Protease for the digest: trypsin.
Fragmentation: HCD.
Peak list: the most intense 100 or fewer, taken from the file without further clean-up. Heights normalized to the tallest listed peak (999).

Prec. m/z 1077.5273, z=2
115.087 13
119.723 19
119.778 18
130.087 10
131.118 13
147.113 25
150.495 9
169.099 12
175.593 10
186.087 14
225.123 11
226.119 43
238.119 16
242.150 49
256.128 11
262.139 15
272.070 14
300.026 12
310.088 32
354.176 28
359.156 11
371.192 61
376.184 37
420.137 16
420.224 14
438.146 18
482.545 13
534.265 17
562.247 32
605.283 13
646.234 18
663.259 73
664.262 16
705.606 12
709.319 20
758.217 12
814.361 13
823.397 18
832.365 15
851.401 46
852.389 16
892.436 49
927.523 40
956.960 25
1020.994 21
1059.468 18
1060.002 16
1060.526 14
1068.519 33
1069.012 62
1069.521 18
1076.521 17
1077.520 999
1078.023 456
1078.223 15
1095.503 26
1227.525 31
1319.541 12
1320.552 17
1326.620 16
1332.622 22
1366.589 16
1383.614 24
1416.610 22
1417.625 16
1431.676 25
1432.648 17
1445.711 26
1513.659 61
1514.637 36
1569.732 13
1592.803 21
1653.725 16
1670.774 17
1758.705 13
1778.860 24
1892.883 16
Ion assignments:
p++ 1077.520
p++ M+1 1078.023
p-NH3++ 1069.012
b3 371.192
b2 242.150
y16++ 892.436
b8 927.523
y3 376.184
p-H2O++ 1068.519
y5 562.247
y11 1227.525
b13 1445.711
y1 147.113
y17++ 956.960
y12 1383.614
b16 1778.860
y18++ 1020.994
b14 1592.803
y6 709.319
p-NH3++ M+1 1069.521
y15 1670.774
y15-NH3 1653.725
y12-NH3 1366.589
b17 1892.883
y2 262.139
y14 1569.732
y3-NH3 359.156
b2-NH3 225.123
y1-NH3 130.087
Hits:
#1 IQEITSVRPYSGNFGENDK, 99%
PTMs: none; Formula: C93H144N26O33; Error: +0.5 ppm; Share of listed intensity explained: 70%; Bond coverage: 12 of 18; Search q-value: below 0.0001; Precursor neutral mass: 2153.040 Da